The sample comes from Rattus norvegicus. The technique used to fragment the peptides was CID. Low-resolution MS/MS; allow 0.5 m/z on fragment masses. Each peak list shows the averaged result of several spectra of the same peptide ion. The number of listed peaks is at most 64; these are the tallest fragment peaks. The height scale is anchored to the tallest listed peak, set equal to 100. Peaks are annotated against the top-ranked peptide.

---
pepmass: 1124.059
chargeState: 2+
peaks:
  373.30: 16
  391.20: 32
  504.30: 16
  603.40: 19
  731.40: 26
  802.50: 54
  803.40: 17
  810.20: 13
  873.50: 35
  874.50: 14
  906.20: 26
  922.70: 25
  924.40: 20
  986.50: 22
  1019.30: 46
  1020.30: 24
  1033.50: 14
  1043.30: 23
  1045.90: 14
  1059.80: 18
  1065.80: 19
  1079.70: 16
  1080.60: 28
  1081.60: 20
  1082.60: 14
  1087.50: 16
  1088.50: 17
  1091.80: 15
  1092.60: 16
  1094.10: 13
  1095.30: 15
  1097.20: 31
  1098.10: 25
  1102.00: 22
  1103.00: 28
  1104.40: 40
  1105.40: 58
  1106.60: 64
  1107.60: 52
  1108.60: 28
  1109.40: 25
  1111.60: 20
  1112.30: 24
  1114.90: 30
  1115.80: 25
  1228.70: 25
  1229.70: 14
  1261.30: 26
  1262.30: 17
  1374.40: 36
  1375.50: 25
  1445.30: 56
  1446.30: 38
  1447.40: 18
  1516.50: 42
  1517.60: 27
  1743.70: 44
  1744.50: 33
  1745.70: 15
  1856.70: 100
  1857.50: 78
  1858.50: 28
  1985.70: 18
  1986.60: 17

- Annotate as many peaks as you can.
  - 391.20: y3
- 504.30: y4
- 603.40: y5
- 731.40: y6
- 802.50: y7
- 803.40: y7 M+1
- 873.50: y8
- 874.50: y8 M+1
- 906.20: b7
- 986.50: y9
- 1019.30: b8
- 1020.30: b8 M+1
- 1114.90: prec-H2O 2+
- 1228.70: y11
- 1229.70: y11 M+1
- 1261.30: b10
- 1262.30: b10 M+1
- 1374.40: b11
- 1375.50: b11 M+1
- 1445.30: b12
- 1446.30: b12 M+1
- 1516.50: b13
- 1517.60: b13 M+1
- 1743.70: b15
- 1744.50: b15 M+1
- 1856.70: b16
- 1857.50: b16 M+1
- 1985.70: b17
- 1986.60: b17 M+1

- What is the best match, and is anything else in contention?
  Q(pyro)FEM(ox)EELILELAAQVLEDK
Assignment confidence: 99%

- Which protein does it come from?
  Calsequestrin-1 (Casq1, P19633), residues 84 to 102.

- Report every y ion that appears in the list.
  y3, y4, y5, y6, y7, y8, y9 and y11.